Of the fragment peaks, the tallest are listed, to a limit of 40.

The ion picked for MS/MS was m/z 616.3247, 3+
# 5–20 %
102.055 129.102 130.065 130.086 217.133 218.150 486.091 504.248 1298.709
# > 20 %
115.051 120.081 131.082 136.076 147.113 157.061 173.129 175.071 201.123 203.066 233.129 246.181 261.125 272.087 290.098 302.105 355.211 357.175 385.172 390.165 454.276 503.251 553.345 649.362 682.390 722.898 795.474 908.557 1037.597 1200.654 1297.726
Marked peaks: 102.06: immonium E, 120.08: immonium F, 129.10: y1-H2O+, 130.09: y1-NH3+, 136.08: immonium Y, 147.11: y1+, 175.07: a2+, 201.12: y2-NH3+, 203.07: b2+, 218.15: y2+, 233.13: internal PY-CO, 261.13: internal PY, 272.09: b3-H2O+, 290.10: b3+, 355.21: y3+, 385.17: b4-H2O+, 390.17: internal PYE, 454.28: y4+, 503.25: internal PYEL, 553.35: y5+, 649.36: y11++, 682.39: y6+, 722.90: y12++, 795.47: y7+, 908.56: y8+, 1037.60: y9+, 1200.65: y10+, 1297.73: y11+
Candidates:
* SN[Deamidated]SLFPYELLEVVHAK: very strong
Molecular formula: C86H131N19O26
Explained intensity: 81%
Cleavages seen: 14 of 15
Order not shown by the fragments: S1-N2

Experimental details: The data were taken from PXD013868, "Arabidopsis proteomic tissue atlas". The sample was sourced from Arabidopsis thaliana. Conditions of this sample: strain: Columbia-0; genotype: wild type. The digest was prepared with trypsin. Instrument and fragmentation method: Q Exactive HF, HCD.